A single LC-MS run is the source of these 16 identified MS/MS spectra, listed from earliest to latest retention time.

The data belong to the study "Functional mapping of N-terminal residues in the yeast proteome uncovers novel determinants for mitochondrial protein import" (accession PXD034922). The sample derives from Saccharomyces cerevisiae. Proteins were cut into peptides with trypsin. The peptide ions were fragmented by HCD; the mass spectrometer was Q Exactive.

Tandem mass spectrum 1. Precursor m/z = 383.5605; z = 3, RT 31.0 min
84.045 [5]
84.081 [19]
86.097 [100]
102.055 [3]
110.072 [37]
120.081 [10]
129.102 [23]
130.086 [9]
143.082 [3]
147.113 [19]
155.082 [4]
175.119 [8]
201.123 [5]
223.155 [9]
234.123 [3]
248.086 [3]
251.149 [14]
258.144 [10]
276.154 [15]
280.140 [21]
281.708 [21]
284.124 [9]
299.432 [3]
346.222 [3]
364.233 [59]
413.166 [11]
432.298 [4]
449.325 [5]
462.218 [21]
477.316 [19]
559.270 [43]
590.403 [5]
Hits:
#1 LLHILPGEEK | highly likely
Molecular formula: C53H89N13O15 | Matched intensity: 89% | Bond coverage: 6 of 9 | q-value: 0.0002 | Stretches of unproven order: L1-H3, G7-E8
Peak labels: immonium E-18 84.045, immonium K-17 84.081, immonium L/I 86.097, immonium E 102.055, immonium H 110.072, y(1)-18 129.102, y(1)-17 130.086, y(1) 147.113, internal PG 155.082, internal LH-28 223.155, internal LH 251.149, y(2)-18 258.144, y(2) 276.154, y(5)^2 280.140, internal PGE 284.124, b(3)-18 346.222, b(3) 364.233, internal PGEE 413.166, a(4) 449.325, y(4) 462.218, b(4) 477.316, y(5) 559.270, b(5) 590.403

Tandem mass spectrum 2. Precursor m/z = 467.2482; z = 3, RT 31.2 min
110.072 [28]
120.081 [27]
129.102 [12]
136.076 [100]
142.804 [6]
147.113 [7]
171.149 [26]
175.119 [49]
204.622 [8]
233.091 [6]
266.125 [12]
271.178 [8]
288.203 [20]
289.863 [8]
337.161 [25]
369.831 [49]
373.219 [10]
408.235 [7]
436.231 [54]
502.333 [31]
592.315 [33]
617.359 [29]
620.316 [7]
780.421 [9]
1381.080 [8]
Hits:
#1 HQAVPSYDTIIR | almost certain
Molecular formula: C62H98N18O19 | Matched intensity: 71% | Bond coverage: 8 of 11 | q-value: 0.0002 | Stretches of unproven order: H1-Q2, P5-S6, T9-I10
Peak labels: immonium H 110.072, immonium Y 136.076, y(1) 175.119, b(2) 266.125, y(2)-17 271.178, y(2) 288.203, b(3) 337.161, a(4) 408.235, b(4) 436.231, y(4) 502.333, a(6) 592.315, y(5) 617.359, b(6) 620.316, y(6) 780.421

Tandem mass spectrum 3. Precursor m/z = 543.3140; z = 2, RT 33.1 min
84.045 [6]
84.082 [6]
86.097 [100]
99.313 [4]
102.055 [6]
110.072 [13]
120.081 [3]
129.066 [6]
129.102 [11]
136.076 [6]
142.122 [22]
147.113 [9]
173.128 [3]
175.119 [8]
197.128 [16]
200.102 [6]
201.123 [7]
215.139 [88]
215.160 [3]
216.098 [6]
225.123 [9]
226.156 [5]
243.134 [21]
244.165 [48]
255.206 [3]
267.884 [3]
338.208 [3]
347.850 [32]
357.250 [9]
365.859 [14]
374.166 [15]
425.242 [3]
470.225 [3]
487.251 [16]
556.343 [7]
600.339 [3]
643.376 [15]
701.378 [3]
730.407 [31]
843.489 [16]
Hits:
#1 EILSSAQIPK | almost certain
Molecular formula: C48H84N12O16 | Matched intensity: 72% | Bond coverage: 7 of 9 | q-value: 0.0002 | Stretches of unproven order: E1-I2, A6-Q7
Peak labels: immonium E-18 84.045, immonium K-17 84.082, immonium L/I 86.097, a(1) 102.055, y(1)-18 129.102, y(1) 147.113, internal LS-28 173.128, internal AQ 200.102, internal LS 201.123, a(2) 215.139, b(2)-18 225.123, y(2)-18 226.156, b(2) 243.134, y(2) 244.165, b(3)-18 338.208, y(3) 357.250, internal SSAQ 374.166, b(4)-18 425.242, y(5) 556.343, y(6) 643.376, y(7) 730.407, y(8) 843.489

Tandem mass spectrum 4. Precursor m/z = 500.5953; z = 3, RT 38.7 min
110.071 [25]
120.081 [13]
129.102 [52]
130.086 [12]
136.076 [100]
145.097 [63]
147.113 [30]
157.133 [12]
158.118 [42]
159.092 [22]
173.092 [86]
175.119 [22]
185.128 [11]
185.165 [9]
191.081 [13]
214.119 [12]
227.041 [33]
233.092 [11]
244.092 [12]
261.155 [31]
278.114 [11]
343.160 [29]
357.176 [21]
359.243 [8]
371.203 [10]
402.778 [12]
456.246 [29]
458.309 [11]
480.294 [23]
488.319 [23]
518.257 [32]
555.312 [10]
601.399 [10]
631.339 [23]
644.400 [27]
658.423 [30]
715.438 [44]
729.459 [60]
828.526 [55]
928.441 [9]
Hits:
#1 VNELVENALEQNK | almost certain
Molecular formula: C63H106N18O24 | Matched intensity: 26% | Bond coverage: 8 of 12 | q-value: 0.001 | Stretches of unproven order: V1-N2, E6-A8, E10-Q11
Peak labels: y(1)-18 129.102, y(1)-17 130.086, y(1) 147.113, b(2) 214.119, y(2) 261.155, b(3) 343.160, y(3)-18 371.203, b(4) 456.246, y(4) 518.257, b(5) 555.312, y(5) 631.339, y(8)-17 928.441

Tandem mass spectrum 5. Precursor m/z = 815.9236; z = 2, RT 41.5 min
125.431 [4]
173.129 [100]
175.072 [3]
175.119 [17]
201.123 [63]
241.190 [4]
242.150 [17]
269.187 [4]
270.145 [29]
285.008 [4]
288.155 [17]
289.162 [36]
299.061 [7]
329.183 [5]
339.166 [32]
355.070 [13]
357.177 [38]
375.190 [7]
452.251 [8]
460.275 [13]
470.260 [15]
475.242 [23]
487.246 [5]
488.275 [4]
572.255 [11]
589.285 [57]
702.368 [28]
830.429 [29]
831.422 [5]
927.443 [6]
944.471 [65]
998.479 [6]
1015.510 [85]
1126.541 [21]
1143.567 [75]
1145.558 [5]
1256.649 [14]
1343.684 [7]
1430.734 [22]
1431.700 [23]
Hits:
#1 SISSLQANQINWNR | highly likely
Molecular formula: C69H111N23O23 | Matched intensity: 86% | Bond coverage: 12 of 13 | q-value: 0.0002 | Stretches of unproven order: S1-I2
Peak labels: a(2) 173.129, internal SS 175.072, y(1) 175.119, b(2) 201.123, internal LQ 242.150, b(3)-18 270.145, b(3) 288.155, y(2) 289.162, internal SLQ 329.183, b(4)-18 357.177, b(4) 375.190, a(5) 460.275, b(5)-18 470.260, y(3) 475.242, b(5) 488.275, y(4)-17 572.255, y(4) 589.285, y(5) 702.368, y(6) 830.429, y(7)-17 927.443, y(7) 944.471, y(8)-17 998.479, y(8) 1015.510, y(9)-17 1126.541, y(9) 1143.567, y(10) 1256.649, y(11) 1343.684

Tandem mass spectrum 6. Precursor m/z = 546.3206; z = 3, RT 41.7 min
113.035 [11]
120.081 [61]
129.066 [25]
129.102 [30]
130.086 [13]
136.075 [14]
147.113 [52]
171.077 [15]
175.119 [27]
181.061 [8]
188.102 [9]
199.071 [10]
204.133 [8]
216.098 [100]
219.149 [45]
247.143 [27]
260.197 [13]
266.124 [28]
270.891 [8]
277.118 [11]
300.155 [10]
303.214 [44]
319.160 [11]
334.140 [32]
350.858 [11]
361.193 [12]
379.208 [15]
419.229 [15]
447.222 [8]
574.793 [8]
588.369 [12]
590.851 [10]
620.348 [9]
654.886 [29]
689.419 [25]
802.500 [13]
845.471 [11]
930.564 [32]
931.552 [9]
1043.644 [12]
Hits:
#1 TNIGAHIQLTSQLLK | highly likely
Molecular formula: C72H125N21O22 | Matched intensity: 48% | Bond coverage: 10 of 14 | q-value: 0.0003 | Stretches of unproven order: T1-N2, G4-A5, S11-L13
Peak labels: y(1)-18 129.102, y(1)-17 130.086, y(1) 147.113, a(2) 188.102, b(2)-17 199.071, b(2) 216.098, y(2) 260.197, internal GAH 266.124, internal HIQ 379.208, y(5) 588.369, y(10)^2 590.851, y(12)^2 654.886, y(6) 689.419, y(7) 802.500, y(8) 930.564, y(9) 1043.644

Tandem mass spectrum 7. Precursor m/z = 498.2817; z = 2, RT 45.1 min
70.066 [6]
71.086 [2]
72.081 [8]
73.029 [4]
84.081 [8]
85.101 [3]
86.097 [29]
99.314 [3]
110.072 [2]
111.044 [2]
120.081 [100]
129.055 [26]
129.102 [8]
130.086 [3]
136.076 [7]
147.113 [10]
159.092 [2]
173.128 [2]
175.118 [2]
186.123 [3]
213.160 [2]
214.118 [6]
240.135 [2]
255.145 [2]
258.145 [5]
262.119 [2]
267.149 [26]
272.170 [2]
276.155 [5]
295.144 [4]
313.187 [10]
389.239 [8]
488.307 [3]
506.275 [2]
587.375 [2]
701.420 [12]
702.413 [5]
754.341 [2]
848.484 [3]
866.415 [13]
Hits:
#1 FFNVVIEK | almost certain
Molecular formula: C49H74N10O12 | Matched intensity: 74% | Bond coverage: 7 of 7 | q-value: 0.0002 | Stretches of unproven order: none
Peak labels: immonium V 72.081, immonium K-17 84.081, immonium L/I 86.097, immonium F 120.081, y(1)-18 129.102, y(1)-17 130.086, y(1) 147.113, internal NV-28 186.123, internal VI 213.160, internal NV 214.118, y(2)-18 258.145, internal FN 262.119, a(2) 267.149, y(2) 276.155, b(2) 295.144, internal NVV 313.187, y(3) 389.239, y(4) 488.307, y(5) 587.375, y(6) 701.420, y(7) 848.484

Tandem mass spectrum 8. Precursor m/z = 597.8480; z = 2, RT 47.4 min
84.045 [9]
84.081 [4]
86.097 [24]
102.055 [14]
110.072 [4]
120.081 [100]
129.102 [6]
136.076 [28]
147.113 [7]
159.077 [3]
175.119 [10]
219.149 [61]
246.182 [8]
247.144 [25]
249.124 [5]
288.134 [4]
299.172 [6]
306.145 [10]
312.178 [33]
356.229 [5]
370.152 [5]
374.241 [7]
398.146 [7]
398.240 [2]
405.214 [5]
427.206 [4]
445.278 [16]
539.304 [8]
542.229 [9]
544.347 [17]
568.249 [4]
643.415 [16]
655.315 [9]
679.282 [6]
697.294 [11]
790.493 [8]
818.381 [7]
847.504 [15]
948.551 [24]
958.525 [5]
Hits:
#1 VFTGFVVAQVK | almost certain
Molecular formula: C58H91N13O14 | Matched intensity: 66% | Bond coverage: 9 of 10 | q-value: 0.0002 | Stretches of unproven order: V1-F2
Peak labels: immonium Q-17 84.045, immonium K-17 84.081, immonium F 120.081, y(1)-18 129.102, y(1) 147.113, internal TG 159.077, a(2) 219.149, y(2) 246.182, b(2) 247.144, internal FT 249.124, internal FTG-18 288.134, internal VAQ 299.172, internal FTG 306.145, y(3)-18 356.229, y(3) 374.241, internal VVAQ 398.240, b(4) 405.214, y(4) 445.278, y(10)-18^2 539.304, y(5) 544.347, y(6) 643.415, y(8) 847.504, y(9) 948.551

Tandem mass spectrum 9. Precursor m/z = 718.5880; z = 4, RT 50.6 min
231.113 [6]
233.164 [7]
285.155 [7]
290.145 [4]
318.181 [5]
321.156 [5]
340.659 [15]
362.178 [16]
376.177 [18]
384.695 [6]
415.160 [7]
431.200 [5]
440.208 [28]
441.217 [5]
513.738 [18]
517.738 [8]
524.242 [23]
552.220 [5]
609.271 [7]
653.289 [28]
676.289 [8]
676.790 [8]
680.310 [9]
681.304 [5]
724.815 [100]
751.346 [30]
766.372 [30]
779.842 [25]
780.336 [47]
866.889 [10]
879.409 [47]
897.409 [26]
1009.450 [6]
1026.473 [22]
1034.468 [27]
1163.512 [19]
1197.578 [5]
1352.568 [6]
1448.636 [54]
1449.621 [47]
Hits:
#1 TQQHNAAQFLGVQPGMEHMIEFSDR | almost certain
Molecular formula: C123H187N37O39S2 | Matched intensity: 86% | Bond coverage: 15 of 24 | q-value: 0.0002 | Stretches of unproven order: T1-N5, G11-Q13, G15-M16, F22-S23, D24-R25
Peak labels: internal GVQ 285.155, y(2) 290.145, internal FLG 318.181, b(6)^2 340.659, b(7)^2 376.177, internal PGME 415.160, b(8)-18^2 431.200, b(8)^2 440.208, b(9)^2 513.738, y(8)^2 517.738, y(4) 524.242, internal PGMEH 552.220, b(5) 609.271, y(5) 653.289, y(11)^2 676.289, y(11)^2 13C 676.790, b(6) 680.310, y(12)^2 724.815, b(7) 751.346, y(6) 766.372, y(13)-18^2 779.842, y(13)-17^2 780.336, y(15)^2 866.889, b(8) 879.409, y(7) 897.409, b(9)-17 1009.450, b(9) 1026.473, y(8) 1034.468, y(9) 1163.512, y(12) 1448.636

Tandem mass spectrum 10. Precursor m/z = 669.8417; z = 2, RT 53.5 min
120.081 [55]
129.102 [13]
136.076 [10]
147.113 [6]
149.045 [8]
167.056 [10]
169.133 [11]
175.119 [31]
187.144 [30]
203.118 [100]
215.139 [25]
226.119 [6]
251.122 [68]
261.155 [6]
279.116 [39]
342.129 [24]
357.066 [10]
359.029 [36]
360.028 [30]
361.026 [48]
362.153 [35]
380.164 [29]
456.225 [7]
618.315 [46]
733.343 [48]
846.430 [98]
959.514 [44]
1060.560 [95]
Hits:
#1 FMTILDNSLER | almost certain
Molecular formula: C58H95N15O19S | Matched intensity: 66% | Bond coverage: 6 of 10 | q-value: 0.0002 | Stretches of unproven order: F1-M2, N7-E10
Peak labels: immonium F 120.081, y(1) 175.119, internal TI-28 187.144, internal TI 215.139, a(2) 251.122, b(2) 279.116, b(3)-18 362.153, b(3) 380.164, y(5) 618.315, y(6) 733.343, y(7) 846.430, y(8) 959.514, y(9) 1060.560

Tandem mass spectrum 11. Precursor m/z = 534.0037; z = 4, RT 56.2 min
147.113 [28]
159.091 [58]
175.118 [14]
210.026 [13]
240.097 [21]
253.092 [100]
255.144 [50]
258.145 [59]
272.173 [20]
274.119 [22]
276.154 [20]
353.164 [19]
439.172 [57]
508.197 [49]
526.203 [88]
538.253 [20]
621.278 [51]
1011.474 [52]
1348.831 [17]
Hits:
#1 DHWSIPSWIDTEKFDEK | highly likely
Molecular formula: C98H137N23O31 | Matched intensity: 73% | Bond coverage: 6 of 16 | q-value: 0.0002 | Stretches of unproven order: D1-H2, I5-K13, F14-D15
Peak labels: y(1) 147.113, immonium W 159.091, b(2) 253.092, y(2)-18 258.145, internal WS 274.119, y(2) 276.154, b(3) 439.172, b(4)-18 508.197, b(4) 526.203, y(4) 538.253, b(5)-18 621.278

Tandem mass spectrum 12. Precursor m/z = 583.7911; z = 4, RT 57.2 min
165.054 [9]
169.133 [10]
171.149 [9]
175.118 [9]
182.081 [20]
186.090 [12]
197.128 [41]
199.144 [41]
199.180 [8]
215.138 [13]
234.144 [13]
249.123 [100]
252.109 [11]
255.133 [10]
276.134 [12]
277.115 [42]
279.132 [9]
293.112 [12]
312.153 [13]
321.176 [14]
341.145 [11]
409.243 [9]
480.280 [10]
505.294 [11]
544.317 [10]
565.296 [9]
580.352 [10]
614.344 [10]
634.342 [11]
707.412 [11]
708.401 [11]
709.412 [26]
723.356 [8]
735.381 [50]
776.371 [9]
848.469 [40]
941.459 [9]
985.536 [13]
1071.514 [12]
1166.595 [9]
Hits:
#1 FELENHFTSIEHLTEALSSK | highly likely
Molecular formula: C104H158N26O35 | Matched intensity: 53% | Bond coverage: 9 of 19 | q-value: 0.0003 | Stretches of unproven order: F1-E2, L3-S9, I10-E11, A16-L17, S19-K20
Peak labels: internal LT-18 197.128, internal LT 215.138, y(2) 234.144, a(2) 249.123, internal NH 252.109, b(2) 277.115, y(3) 321.176, y(5) 505.294, y(11)^2 614.344, y(6) 634.342, y(7) 735.381, y(8) 848.469, y(9) 985.536

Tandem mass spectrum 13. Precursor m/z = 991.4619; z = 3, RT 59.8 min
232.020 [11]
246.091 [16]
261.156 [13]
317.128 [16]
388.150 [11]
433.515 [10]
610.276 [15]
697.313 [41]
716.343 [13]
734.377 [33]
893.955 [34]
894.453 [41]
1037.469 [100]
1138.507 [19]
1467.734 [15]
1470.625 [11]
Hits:
#1 NMATGGIAAGAAATSSGLSGGMTPGWSSFDGGK | highly likely
Molecular formula: C124H194N36O45S2 | Matched intensity: 61% | Bond coverage: 9 of 32 | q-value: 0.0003 | Stretches of unproven order: N1-M2, T4-A8, A9-L18, S19-M22, P24-W26, S28-D30, G31-K33
Peak labels: b(2) 246.091, y(3) 261.156, b(3) 317.128, y(6) 610.276, y(7) 697.313, b(8) 716.343, y(10) 1037.469, y(11) 1138.507, y(15) 1470.625

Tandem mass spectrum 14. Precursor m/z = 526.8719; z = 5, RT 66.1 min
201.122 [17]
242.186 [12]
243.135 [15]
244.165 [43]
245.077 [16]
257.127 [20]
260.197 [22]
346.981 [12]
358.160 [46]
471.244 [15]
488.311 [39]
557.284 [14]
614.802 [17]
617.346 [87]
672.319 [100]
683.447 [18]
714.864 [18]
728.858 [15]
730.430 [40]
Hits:
#1 LKENEEKLEDDLESDLLEDIIK | highly likely
Molecular formula: C113H188N26O45 | Matched intensity: 77% | Bond coverage: 10 of 21 | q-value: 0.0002 | Stretches of unproven order: L1-K2, E3-N4, E5-E9, E13-L16, D19-I20, I21-K22
Peak labels: b(2) 242.186, b(4)^2 243.135, internal ED 245.077, y(2) 260.197, internal LED 358.160, internal DLLE 471.244, y(4) 488.311, b(9)^2 557.284, b(10)^2 614.802, y(5) 617.346, b(11)^2 672.319, b(12)^2 728.858, y(6) 730.430

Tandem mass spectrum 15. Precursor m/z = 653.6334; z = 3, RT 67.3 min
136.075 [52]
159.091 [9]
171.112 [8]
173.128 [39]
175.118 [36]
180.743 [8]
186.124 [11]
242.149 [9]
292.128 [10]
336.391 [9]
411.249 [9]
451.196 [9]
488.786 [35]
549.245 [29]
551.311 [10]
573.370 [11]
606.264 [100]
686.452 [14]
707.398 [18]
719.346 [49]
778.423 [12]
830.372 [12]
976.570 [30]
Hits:
#1 VAAWWDYGYQIGGMADR | highly likely
Molecular formula: C90H123N23O25S | Matched intensity: 59% | Bond coverage: 6 of 16 | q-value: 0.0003 | Stretches of unproven order: V1-A2, W4-Q10, G13-D16
Peak labels: immonium Y 136.075, immonium W 159.091, b(2) 171.112, y(1) 175.118, b(3) 242.149, internal YQ 292.128, y(5) 549.245, y(6) 606.264, y(7) 719.346, y(8)-17 830.372

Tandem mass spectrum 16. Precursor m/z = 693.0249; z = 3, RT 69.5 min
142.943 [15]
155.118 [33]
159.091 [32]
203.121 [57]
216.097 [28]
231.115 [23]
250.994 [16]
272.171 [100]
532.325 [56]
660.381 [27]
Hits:
#1 VMSLWQLETNSQQFLPR | highly likely
Molecular formula: C93H145N25O27S | Matched intensity: 83% | Bond coverage: 4 of 16 | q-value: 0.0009 | Stretches of unproven order: V1-M2, S3-Q12, F14-L15, P16-R17
Peak labels: immonium W 159.091, a(2) 203.121, internal TN 216.097, b(2) 231.115, y(2) 272.171, y(4) 532.325, y(5) 660.381